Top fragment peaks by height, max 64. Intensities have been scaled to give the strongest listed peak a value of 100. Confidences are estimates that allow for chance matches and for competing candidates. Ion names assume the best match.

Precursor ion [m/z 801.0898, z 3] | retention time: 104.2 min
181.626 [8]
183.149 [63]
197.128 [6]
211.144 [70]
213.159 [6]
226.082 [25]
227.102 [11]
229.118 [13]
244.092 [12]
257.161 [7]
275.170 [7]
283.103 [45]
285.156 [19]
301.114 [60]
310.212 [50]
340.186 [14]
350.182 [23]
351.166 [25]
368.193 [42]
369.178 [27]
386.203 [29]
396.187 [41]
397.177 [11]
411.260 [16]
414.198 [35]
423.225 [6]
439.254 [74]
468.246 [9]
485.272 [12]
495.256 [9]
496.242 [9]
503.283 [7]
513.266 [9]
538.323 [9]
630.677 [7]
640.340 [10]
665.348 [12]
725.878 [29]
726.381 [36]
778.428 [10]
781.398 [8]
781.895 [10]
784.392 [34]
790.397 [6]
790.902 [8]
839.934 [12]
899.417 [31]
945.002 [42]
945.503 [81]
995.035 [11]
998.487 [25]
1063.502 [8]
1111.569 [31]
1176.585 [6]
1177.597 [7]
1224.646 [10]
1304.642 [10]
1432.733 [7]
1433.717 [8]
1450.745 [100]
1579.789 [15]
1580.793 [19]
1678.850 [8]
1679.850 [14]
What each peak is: y2+ +QK = 275.170, y4+ +DI = 503.283, y5+ +H = 640.340, y7+ +GS = 784.392, y8+ +D = 899.417, y9+ +V = 998.487, y10+ +L = 1111.569, y11+ +I = 1224.646, y13+ +PE = 1450.745, y13++ = 725.878, y14+ +E = 1579.789, y14++ = 790.397, y15+ +V = 1678.850, y15++ = 839.934, y17++ +PI = 945.002, b2+ +EN = 244.092, b3+ +G = 301.114, b4+ +L = 414.198, b5+ +V = 513.266, b11+ = 1177.597, y2-H2O+ = 257.161, y4-H2O+ = 485.272, y13-H2O+ = 1432.733, y13-NH3+ = 1433.717, y14-H2O++ = 781.398, b2-H2O+ = 226.082, b3-H2O+ = 283.103, b4-H2O+ = 396.187, b5-H2O+ = 495.256, b5-NH3+ = 496.242, a4+ = 386.203, internal-PI-CO = 183.149, internal-VP = 197.128, internal-PI = 211.144, internal-LV = 213.159, internal-EP = 227.102, internal-VE = 229.118, internal-NGL = 285.156, internal-LVP = 310.212, internal-PEI = 340.186, internal-PIVE = 439.254, internal-PIVEPE = 665.348, y13++ 13C = 726.381, y14-H2O++ 13C = 781.895, y14++ 13C = 790.902, y17++ 13C = 945.503, y14+ 13C = 1580.793, y15+ 13C = 1679.850
Peptide matches: {"ENGLVPIVEPEILVDGSHDIQK": "99%"}
Modified residues: none | Formula: C106H173N27O36 | Monoisotopic mass: 2400.2537 Da | Precursor error: -2.5 ppm | Share of listed intensity explained: 84% | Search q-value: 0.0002 | Observed mass: 2400.248 Da | Order taken from the database: E1-N2, P6-I7, P10-E11, G16-S17, D19-I20, Q21-K22

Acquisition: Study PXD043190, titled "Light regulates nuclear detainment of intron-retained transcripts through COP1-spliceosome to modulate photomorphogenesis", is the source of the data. Source species: Arabidopsis thaliana. The sample: genotype: DCS2 overexpression (YFP tag); treatment: immunoprecipitation bait DCS2 (YFP tag). Digestion enzyme: trypsin. The spectra come from Orbitrap Fusion, and fragmentation was by HCD.